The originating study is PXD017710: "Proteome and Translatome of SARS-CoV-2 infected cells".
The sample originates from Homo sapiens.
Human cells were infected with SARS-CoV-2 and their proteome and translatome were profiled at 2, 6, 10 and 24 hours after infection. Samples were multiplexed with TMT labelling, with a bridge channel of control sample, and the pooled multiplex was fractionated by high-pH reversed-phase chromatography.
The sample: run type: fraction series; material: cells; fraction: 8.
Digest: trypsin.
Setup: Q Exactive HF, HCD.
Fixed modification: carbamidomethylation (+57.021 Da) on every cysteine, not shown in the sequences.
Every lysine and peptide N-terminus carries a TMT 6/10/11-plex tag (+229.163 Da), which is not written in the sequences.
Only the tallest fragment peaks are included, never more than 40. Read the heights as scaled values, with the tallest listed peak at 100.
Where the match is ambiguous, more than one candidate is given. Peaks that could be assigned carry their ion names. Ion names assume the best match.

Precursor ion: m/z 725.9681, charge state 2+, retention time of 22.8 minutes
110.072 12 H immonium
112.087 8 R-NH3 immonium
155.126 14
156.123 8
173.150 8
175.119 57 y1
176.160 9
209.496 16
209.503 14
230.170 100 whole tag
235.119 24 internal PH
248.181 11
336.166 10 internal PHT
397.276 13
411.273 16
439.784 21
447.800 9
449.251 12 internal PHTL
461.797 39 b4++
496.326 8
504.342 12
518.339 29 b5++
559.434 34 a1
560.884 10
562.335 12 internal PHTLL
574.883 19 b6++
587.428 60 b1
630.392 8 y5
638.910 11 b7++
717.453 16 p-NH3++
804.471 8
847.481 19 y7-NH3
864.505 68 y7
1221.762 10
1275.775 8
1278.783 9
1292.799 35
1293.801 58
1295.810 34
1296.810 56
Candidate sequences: {"KPHTLLQR": "very high"}
Mods: only the fixed ones
Theoretical neutral mass: 1449.9186 Da
Share of listed intensity explained: 58%
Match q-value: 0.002
Protein match: GMP synthase [glutamine-hydrolyzing] (GMPS, P49915)
Location: 478-485
Neutral mass: 1449.922 Da
Residues the ladder does not order: P2-H3